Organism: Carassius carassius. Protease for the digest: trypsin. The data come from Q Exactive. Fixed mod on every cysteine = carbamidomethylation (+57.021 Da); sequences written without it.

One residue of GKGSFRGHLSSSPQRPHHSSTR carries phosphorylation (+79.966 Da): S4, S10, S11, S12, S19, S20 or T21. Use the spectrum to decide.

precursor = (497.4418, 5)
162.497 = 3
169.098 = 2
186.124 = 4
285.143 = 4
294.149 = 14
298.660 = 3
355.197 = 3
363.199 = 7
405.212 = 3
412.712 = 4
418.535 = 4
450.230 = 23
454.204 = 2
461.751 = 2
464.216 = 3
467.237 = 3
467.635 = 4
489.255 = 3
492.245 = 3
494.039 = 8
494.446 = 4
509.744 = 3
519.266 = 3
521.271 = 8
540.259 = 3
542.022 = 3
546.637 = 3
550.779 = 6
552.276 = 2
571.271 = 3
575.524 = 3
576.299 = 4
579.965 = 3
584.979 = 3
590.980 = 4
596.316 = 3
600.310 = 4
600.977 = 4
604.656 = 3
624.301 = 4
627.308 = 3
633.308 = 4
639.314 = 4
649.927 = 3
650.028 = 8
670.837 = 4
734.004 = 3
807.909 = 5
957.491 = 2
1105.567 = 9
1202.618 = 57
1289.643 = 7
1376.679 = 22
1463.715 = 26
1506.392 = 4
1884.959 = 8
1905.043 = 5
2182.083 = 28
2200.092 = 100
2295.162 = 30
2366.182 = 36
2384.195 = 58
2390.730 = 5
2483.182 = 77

The modification sits at S4, so the peptide is GKGS[+79.9663]FRGHLSSSPQRPHHSSTR. The modification must be on S4, not on S10, to fit b8 2+ at 454.204 and y13 at 1463.715. A fit to b8 2+ at 454.204, y12 at 1376.679 and y13 at 1463.715 is obtained with S4 and not with S11. y11 at 1289.643, y12 at 1376.679 and y13 at 1463.715 can be explained by S4 but not by S12.

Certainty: 0.99
Fragment ions:
169.098: b2-NH3
186.124: b2
285.143: y5-H2O 2+
294.149: y5 2+
363.199: y3
405.212: b8-H3PO4 2+
450.230: y4
454.204: b8 2+
461.751: b9-H3PO4 2+
489.255: y8 2+
494.039: parent-NH3 5+
1105.567: y9
1202.618: y10
1289.643: y11
1376.679: y12
1463.715: y13
2200.092: y20-H3PO4
2483.182: parent